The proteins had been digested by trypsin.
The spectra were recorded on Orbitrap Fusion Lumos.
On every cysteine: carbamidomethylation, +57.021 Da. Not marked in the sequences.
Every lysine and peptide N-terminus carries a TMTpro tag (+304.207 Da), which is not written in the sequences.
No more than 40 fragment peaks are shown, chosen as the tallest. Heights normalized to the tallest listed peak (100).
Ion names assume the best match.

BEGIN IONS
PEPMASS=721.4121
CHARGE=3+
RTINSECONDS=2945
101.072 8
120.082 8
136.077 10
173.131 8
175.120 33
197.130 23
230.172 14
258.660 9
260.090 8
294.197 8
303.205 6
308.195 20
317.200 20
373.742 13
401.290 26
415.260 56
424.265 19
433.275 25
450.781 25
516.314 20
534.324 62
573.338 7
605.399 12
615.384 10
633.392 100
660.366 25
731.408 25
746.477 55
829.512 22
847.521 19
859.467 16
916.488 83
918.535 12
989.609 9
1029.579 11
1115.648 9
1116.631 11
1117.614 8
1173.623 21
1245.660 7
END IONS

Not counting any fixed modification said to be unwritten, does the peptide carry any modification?
No modifications to list.

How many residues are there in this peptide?
A total of 19 residues.

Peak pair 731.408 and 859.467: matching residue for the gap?
Delta = 128.059; match: glutamine (Q) (residue mass 128.059).

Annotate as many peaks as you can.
{"y1 +R": 175.120, "y3 +LL": 401.290, "y4 +D": 516.314, "y4++": 258.660, "y5 +G": 573.338, "y6 +S": 660.366, "y7 +A": 731.408, "y8 +Q": 859.467, "y9 +G": 916.488, "y10 +I": 1029.579, "y12 +GS": 1173.623, "b1 +Q": 433.275, "b2 +T": 534.324, "b3 +V": 633.392, "b4 +L": 746.477, "b5 +T": 847.521, "b7 +AA": 989.609, "b3-H2O": 615.384, "b5-H2O": 829.512, "b9-H2O": 1115.648, "b9-NH3": 1116.631, "a3": 605.399, "internal-SGD": 260.090, "immonium Q": 101.072}

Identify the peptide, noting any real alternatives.
QTVLTAAGSIGQASGDLLR (prob. 0.99)

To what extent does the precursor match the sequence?
The theoretical m/z is 721.4082, which gives an error of +5.4 ppm.

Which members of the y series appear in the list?
y1, y3, y4, y5, y6, y7, y8, y9, y10 and y12.

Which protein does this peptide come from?
Talin-2 (Tln2, Q71LX4), residues 639 to 657.

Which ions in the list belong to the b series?
b1, b2, b3, b4, b5 and b7.